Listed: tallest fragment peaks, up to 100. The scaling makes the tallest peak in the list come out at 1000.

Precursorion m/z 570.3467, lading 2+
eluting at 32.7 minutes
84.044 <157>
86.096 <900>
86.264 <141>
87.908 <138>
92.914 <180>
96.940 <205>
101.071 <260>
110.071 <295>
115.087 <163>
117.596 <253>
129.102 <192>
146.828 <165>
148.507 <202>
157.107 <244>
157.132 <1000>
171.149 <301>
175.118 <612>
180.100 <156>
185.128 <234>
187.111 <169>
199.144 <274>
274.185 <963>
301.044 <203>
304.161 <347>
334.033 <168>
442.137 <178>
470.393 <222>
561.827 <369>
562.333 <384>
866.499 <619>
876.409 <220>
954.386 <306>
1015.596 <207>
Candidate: RLLAVSPEVR
Estimated confidence: 0.60
Runners-up: nothing close
Neutral mass: 1138.679 Da
Ion assignments: 175.12 [y1] | 274.19 [y2] | 866.50 [b8] | 157.11 [y1-H2O] | 561.83 [p-NH3(2+)] | 84.04 [imm(E-H2O)] | 86.10 [imm(L/I)] | 562.33 [p-NH3(2+) 13C]

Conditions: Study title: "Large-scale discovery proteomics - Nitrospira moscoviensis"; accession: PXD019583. The sample comes from Nitrospira moscoviensis. Sample conditions: run type: fraction series; strain: M-1; genome: NZ_CP011801.1; material: cells; medium: NOB mineral salts medium with nitrite; setting: membrane bioreactor, steady state; extract: soluble protein fraction, high pH reversed-phase fractionated; fraction: high pH fraction 8. The digest was prepared with trypsin. The mass spectrometer was Q Exactive.